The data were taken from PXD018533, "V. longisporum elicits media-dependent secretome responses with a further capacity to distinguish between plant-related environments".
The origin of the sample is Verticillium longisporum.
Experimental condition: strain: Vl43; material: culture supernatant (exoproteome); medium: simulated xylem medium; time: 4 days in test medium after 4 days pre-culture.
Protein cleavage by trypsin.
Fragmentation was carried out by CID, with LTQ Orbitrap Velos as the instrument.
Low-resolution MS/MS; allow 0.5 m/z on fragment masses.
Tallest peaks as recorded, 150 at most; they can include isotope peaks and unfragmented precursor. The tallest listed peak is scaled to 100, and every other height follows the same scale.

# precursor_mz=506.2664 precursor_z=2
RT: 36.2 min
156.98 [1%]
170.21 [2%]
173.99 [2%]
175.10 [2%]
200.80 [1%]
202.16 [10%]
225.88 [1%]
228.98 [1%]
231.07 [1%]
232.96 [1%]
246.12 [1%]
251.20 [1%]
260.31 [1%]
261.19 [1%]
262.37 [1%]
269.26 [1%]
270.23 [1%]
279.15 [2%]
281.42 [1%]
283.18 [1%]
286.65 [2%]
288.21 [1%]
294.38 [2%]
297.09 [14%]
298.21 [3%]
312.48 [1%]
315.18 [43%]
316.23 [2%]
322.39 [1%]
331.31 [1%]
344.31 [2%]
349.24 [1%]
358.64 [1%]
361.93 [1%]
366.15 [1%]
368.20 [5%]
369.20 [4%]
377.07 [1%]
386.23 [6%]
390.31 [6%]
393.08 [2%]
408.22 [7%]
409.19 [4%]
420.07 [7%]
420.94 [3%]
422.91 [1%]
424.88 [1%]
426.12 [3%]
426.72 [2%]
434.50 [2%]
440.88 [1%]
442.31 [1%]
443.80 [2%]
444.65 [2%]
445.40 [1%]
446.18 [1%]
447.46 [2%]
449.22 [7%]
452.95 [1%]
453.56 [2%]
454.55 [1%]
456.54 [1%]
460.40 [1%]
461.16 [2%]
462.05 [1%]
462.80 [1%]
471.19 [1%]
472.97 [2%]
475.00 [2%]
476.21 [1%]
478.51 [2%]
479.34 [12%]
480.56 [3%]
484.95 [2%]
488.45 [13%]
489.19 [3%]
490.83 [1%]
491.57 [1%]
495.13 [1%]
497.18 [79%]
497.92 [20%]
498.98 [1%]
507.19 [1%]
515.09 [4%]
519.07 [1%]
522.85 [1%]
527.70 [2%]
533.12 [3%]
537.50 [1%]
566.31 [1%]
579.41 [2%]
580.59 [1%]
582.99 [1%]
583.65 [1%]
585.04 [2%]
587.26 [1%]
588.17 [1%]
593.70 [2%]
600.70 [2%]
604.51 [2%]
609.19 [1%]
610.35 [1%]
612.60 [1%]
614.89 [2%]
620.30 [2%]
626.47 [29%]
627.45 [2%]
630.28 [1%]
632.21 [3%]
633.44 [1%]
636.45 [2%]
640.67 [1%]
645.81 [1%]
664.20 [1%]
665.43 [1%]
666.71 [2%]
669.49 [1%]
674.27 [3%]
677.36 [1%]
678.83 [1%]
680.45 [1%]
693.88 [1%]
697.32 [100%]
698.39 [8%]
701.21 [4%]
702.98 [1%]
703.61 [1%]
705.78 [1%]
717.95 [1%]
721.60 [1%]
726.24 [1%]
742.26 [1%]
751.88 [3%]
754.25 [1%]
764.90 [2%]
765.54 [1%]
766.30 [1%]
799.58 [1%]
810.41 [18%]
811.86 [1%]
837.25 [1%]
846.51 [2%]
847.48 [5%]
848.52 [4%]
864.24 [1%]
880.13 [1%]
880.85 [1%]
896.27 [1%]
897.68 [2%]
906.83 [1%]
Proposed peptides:
1. NSIAFANFK (prob. 99%)
Elemental formula: C47H70N12O13; Intensity explained: 60%; Residues the ladder does not order: N1-S2, N7-K9
Labelled peaks:
ion	m/z
y3	408.22
y4	479.34
y5	626.47
y6	697.32
y7	810.41
b2	202.16
b3	315.18
b4	386.23
b6	604.51
y3-H2O	390.31
b3-H2O	297.09
b4-H2O	368.20
b8-H2O	847.48
a2	173.99
precursor-H2O++	497.18
y5 M+1	627.45
y6 M+1	698.39